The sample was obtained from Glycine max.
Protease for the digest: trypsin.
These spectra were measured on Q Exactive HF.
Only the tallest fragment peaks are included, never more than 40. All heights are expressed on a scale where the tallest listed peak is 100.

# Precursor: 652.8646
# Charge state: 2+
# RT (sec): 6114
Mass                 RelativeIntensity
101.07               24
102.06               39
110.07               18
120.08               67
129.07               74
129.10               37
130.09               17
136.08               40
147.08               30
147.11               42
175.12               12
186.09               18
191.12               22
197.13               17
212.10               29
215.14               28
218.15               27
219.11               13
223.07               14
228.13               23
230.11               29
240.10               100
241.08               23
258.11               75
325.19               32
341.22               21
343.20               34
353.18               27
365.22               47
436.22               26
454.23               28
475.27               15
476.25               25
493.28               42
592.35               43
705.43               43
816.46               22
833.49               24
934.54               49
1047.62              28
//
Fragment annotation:
101.07 immonium Q
102.06 a1
120.08 immonium F
129.10 y1-H2O
130.09 y1-NH3
147.11 y1
191.12 FA-CO internal
197.13 LT-H2O internal
215.14 LT internal
218.15 y2
219.11 FA internal
228.13 VQ internal
230.11 a2
240.10 b2-H2O
241.08 b2-NH3
258.11 b2
341.22 QLV internal
343.20 a3
353.18 b3-H2O
365.22 y3
454.23 b4-H2O
475.27 y4-H2O
476.25 y4-NH3
493.28 y4
592.35 y5
705.43 y6
816.46 y7-NH3
833.49 y7
934.54 y8
1047.62 y9
Possible sequences:
  EQLTQLVQFAK	99%
Calculated monoisotopic mass: 1303.7136 Da; Error: +0.8 ppm; Matched intensity: 78%; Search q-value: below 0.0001; Observed mass: 1303.715 Da; Residues whose order the peaks leave open: E1-Q2